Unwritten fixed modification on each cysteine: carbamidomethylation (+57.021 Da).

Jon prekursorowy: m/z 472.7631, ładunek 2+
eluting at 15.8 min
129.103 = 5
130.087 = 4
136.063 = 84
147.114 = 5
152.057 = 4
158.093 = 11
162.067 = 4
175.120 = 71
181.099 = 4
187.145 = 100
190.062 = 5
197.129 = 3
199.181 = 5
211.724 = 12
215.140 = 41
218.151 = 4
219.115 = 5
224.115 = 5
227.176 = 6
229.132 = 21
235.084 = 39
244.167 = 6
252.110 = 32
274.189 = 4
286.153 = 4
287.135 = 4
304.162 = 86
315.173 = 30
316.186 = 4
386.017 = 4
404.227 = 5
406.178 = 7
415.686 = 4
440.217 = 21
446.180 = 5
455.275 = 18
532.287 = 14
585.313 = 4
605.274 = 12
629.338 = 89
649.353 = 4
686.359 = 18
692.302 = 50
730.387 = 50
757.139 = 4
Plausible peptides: {"TLTPQQTR": "firm, 98%"}
Modifications: none
Precursor mass error: +3.1 ppm
Matched intensity: 46%
Source protein: Flagellar transcriptional regulator FtcR (BruAb1_0341, Q57F43)
Residues whose order the peaks leave open: T1-L2, Q6-T7
Assigned peaks:
158.093,y1-NH3
175.120,y1
187.145,a2
197.129,b2-H2O
215.140,b2
315.173,y5++
316.186,b3
404.227,y3
532.287,y4
629.338,y5
730.387,y6

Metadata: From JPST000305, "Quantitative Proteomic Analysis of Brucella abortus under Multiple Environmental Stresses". Organism: Brucella abortus. The sample: strain: 104-M; material: cells. Enzyme used for proteolysis: trypsin. Instrument for these spectra: Q Exactive.